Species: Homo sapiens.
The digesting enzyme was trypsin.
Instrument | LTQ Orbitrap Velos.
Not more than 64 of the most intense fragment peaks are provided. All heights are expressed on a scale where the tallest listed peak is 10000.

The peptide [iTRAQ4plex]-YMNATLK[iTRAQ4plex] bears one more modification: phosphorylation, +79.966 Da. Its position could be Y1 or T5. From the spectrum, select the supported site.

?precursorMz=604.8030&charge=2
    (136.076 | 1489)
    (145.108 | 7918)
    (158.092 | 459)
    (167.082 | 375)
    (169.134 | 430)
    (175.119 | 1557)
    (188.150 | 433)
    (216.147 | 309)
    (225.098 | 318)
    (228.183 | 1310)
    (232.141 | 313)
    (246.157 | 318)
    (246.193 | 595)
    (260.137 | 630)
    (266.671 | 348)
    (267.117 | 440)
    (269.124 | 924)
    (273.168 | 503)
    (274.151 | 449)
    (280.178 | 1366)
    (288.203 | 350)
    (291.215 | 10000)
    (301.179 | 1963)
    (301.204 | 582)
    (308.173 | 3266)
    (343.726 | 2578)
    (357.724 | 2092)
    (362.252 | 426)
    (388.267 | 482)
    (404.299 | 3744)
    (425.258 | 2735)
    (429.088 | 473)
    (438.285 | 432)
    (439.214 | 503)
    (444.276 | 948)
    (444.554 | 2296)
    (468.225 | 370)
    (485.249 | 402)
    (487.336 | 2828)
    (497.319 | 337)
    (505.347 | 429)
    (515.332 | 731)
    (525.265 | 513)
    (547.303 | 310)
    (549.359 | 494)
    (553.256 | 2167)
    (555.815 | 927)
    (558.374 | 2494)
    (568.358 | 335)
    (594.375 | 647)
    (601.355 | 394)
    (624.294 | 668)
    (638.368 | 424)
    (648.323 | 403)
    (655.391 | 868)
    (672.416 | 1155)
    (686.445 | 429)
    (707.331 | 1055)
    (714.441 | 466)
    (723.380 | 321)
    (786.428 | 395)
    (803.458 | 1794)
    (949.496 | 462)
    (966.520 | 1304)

Putting the modification on T5 matches b1 at 308.173, b3 at 553.256 and b4 at 624.294; putting it on Y1 does not. The answer is T5, corresponding to [iTRAQ4plex]-YMNAT[Phospho]LK[iTRAQ4plex].

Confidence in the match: confident
Annotation: 291.215 y1, 404.299 y2, 308.173 b1, 439.214 b2, 553.256 b3, 624.294 b4, 487.336 y3-H3PO4, 558.374 y4-H3PO4, 672.416 y5-H3PO4, 803.458 y6-H3PO4, 707.331 b5-H3PO4, 280.178 a1, 525.265 a3, 555.815 prec-H3PO4²⁺, 136.076 Imm-Y, 145.108 cleaved tag